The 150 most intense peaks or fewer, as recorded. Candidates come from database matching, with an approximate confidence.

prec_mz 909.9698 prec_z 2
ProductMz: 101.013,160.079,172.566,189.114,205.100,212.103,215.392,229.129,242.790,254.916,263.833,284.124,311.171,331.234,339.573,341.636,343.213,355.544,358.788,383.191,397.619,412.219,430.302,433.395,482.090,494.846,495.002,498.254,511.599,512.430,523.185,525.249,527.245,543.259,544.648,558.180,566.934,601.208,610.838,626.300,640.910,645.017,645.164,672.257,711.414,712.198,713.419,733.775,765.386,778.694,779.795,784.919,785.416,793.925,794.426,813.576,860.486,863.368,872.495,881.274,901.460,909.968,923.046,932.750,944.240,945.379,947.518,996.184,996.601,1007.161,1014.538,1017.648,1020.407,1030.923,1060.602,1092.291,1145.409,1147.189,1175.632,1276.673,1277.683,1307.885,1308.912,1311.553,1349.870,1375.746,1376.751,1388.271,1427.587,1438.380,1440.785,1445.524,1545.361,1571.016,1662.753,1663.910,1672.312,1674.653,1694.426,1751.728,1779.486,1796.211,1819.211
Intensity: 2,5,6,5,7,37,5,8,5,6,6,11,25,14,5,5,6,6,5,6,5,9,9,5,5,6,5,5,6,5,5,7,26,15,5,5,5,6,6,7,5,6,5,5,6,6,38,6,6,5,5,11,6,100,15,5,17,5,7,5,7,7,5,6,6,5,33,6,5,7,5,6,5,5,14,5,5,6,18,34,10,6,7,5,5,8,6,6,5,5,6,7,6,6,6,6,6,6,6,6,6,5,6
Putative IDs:
#1 MTPNVTDISFPADVALK [99%]
PTMs: none | Formula: C81H131N19O26S | Theoretical neutral mass: 1817.9233 Da | Mass error: +0.9 ppm | Share of listed intensity explained: 50% | Bonds covered: 10 of 16 | Protein's organism: Chlamydomonas reinhardtii | Precursor neutral mass: 1817.925 Da
Fragment assignments: 205.10 -> a2, 284.12 -> internal PAD, 311.17 -> internal PNV, 331.23 -> y3, 383.19 -> internal PADV, 412.22 -> internal TPNV, 430.30 -> y4, 525.25 -> b5-H2O, 527.25 -> internal PNVTD, 543.26 -> b5, 626.30 -> b6-H2O, 713.42 -> y7, 784.92 -> y15-H2O++, 785.42 -> y15-H2O++ isotope, 793.93 -> y15++, 794.43 -> y15++ isotope, 860.49 -> y8, 901.46 -> precursor-NH3++, 909.97 -> precursor++, 947.52 -> y9, 1060.60 -> y10, 1175.63 -> y11, 1276.67 -> y12, 1277.68 -> y12 isotope, 1375.75 -> y13, 1376.75 -> y13 isotope

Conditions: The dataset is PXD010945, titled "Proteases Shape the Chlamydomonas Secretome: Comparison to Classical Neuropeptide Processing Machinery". Taxon: Chlamydomonas reinhardtii. The peptides come from proteins digested with trypsin. Recorded on Orbitrap Fusion.